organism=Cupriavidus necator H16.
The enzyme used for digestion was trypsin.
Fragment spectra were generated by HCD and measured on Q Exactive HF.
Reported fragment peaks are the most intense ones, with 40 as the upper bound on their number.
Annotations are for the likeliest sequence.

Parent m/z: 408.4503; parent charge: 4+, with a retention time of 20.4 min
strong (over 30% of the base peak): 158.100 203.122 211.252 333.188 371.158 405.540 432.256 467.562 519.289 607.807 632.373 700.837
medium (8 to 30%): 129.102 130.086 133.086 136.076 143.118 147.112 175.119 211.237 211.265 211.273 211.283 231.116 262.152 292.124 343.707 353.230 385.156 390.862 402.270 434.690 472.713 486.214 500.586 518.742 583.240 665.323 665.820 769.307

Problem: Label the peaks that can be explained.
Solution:
y1 +R	175.119
y2 +S	262.152
y3 +A	333.188
y4 +V	432.256
y5 +S	519.289
y6 +L	632.373
y10(2+)	607.807
y10(3+)	405.540
y11(2+) +D	665.323
y12(2+) +A	700.837
y12(3+)	467.562
y13(3+) +V	500.586
b2 +MV	231.116
a2	203.122
int C(cam)REH	583.240
y11(2+) M+1	665.820

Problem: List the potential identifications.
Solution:
1. MVADC(cam)REHLSVASR (0.99)

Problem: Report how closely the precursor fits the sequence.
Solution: Calculated m/z: 408.4502; error: +0.3 ppm.

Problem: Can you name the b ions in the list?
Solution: b2.

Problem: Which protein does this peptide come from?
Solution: Dioxygenase related to 2-nitropropane dioxygenase (H16_B0757, Q0K370), residues 307 to 320.

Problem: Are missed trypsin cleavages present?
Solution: Missed after R6; count 1.